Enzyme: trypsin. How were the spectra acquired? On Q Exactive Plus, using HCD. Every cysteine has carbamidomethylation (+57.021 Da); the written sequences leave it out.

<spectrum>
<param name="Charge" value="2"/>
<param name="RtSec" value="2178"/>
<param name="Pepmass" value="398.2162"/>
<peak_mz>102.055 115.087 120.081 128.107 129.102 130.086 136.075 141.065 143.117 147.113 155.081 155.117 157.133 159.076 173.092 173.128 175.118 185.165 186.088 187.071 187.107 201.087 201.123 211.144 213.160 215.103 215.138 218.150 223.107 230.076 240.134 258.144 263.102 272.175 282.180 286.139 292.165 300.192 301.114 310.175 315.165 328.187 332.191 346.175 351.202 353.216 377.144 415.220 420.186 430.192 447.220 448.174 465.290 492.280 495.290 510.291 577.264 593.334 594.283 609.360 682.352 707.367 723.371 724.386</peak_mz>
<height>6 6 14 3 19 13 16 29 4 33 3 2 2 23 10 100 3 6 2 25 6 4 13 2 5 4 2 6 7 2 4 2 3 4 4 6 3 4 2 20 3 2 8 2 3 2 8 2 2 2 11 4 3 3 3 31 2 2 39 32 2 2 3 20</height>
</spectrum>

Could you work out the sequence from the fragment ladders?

Neutral precursor mass: 794.418 Da, from m/z 398.2162 at charge 2+.

Stepping through the y ions from the C-terminus, beginning from water plus a proton (19.018):
y1 147.113: +128.095 = K
y2 310.175: +163.062 = Y
y4 510.291: +200.116 = a gap that could be L/I + S, or T + V
y5 609.360: +99.069 = V
y6 724.386: +115.026 = D
Mass difference, last y ion to MH+: 71.04 = A

Reading from the N-terminal end, the b series starts at a proton (1.007):
b(n) 187.071: +186.064 = a gap that could be W, or A + D, or E + G
b(n) 286.139: +99.068 = V

Reading, N- to C-terminus: ADV<200.116>YK (unresolved stretches are given as masses).

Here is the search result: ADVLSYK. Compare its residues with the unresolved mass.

LS weighs 200.116, for the gap of 200.116.
Peptide mass: 794.417 Da (calculated).

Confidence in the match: very high, 98%
Fragment ions:
129.102: y1-H2O
130.086: y1-NH3
136.075: immonium Y
147.113: y1
159.076: a2
187.071: b2
258.144: a3
282.180: int. VLS-H2O
286.139: b3
292.165: y2-H2O
300.192: int. VLS
310.175: y2
328.187: int. DVL
415.220: int. DVLS
492.280: y4-H2O
510.291: y4
609.360: y5
724.386: y6